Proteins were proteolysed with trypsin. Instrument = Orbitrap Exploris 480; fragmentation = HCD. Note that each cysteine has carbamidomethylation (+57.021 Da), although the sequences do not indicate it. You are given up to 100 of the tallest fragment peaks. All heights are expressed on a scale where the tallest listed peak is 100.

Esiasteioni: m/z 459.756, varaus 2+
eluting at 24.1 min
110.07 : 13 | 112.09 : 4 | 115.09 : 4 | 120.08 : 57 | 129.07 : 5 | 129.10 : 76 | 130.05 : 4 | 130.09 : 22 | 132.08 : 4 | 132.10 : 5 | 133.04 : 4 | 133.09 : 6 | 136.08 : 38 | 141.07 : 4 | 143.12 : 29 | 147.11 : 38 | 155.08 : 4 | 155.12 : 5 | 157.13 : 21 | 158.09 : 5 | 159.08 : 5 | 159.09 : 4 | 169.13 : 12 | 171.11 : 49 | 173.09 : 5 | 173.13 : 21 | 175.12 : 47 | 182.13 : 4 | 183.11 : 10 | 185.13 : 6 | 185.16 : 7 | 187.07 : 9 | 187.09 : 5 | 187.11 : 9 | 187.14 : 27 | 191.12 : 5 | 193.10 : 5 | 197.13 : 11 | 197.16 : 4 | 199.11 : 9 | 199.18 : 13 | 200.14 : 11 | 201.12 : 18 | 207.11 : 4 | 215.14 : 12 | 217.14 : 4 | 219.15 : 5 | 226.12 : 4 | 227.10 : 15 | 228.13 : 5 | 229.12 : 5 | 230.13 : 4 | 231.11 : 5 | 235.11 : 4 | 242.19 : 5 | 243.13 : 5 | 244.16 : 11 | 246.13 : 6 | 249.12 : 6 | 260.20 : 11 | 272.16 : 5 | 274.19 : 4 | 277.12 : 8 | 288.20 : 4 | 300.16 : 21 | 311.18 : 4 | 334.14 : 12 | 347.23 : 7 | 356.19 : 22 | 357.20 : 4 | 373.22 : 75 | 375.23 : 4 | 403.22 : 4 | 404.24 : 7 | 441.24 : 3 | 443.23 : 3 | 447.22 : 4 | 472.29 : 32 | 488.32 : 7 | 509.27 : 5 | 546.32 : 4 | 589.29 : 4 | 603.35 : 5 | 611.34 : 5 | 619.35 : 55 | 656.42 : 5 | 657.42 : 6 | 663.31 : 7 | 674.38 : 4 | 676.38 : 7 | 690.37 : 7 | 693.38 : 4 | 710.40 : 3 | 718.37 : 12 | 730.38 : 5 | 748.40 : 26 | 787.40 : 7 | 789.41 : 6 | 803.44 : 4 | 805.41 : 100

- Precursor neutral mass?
  917.497 Da, found by subtracting 1.00728 from the m/z and multiplying the difference by 2.

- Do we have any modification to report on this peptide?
  Negative.

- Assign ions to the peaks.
  - 175.12: y1 +R
- 373.22: y3 +PT
- 472.29: y4 +V
- 619.35: y5 +F
- 748.40: y6 +E
- 805.41: y7 +G
- 171.11: b2 +LG
- 300.16: b3 +E
- 447.22: b4 +F
- 158.09: y1-NH3
- 356.19: y3-NH3
- 228.13: y4-NH3 2+
- 730.38: y6-H2O
- 787.40: y7-H2O
- 143.12: a2
- 272.16: a3
- 159.08: int. GE-CO
- 169.13: int. VP-CO
- 187.07: int. GE
- 197.13: int. VP
- 199.11: int. PT
- 249.12: int. EF-CO
- 277.12: int. EF
- 334.14: int. GEF
- 112.09: imm(R-NH3)
- 120.08: imm(F)

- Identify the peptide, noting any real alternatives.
  LGEFVPTR
Est. probability: 99%

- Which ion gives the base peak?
  That's y7 at m/z 805.41, in other words the last 7 residues (GEFVPTR), charge 1+.

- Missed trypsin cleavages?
  None were missed.

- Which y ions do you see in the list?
  y1, y3, y4, y5, y6 and y7.